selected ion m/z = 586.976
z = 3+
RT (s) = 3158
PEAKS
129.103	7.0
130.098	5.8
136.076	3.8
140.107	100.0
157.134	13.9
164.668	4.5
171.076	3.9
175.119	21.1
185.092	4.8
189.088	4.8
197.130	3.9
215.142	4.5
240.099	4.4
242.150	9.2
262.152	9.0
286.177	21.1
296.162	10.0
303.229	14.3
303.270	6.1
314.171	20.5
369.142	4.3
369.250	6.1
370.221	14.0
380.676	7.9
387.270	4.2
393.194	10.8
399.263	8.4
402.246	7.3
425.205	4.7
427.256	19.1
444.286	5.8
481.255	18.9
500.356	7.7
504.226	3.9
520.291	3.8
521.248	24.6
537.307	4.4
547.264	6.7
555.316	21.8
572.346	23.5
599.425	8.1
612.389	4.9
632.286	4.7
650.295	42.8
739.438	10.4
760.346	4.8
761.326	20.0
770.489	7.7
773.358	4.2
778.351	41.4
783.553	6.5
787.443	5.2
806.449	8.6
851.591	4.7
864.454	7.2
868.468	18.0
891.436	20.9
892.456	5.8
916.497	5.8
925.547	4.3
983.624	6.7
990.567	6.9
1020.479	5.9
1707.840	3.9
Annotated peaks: a1 157.134 | y1 175.119 | internal-LQ 242.150 | y2 262.152 | a2 286.177 | b2-H2O 296.162 | b2 314.171 | b5++ 370.221 | y6-H2O++ 380.676 | y3 393.194 | a3 399.263 | b3 427.256 | y4-NH3 504.226 | y4 521.248 | b4-H2O 537.307 | b4 555.316 | y5-H2O 632.286 | y5 650.295 | b5 739.438 | y6-H2O 760.346 | y6-NH3 761.326 | y6 778.351 | b6 868.468 | y7 891.436 | y8 1020.479
Proposed peptide: K[Propionyl]ELQK[Propionyl]ELQEQMSR (confidence 0.50); or [Propionyl]-KELQK[Propionyl]ELQEQMSR (confidence 0.35)
Positional isomers that this scan does not fully resolve.
From protein: eIF5-mimic protein 2 (BZW1, Q7L1Q6) | Protein positions: 255-267 | Species: Homo sapiens

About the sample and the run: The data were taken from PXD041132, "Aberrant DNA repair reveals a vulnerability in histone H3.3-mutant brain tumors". Species: Homo sapiens. Enzyme: trypsin. Instrument = Q Exactive HF; fragmentation = HCD.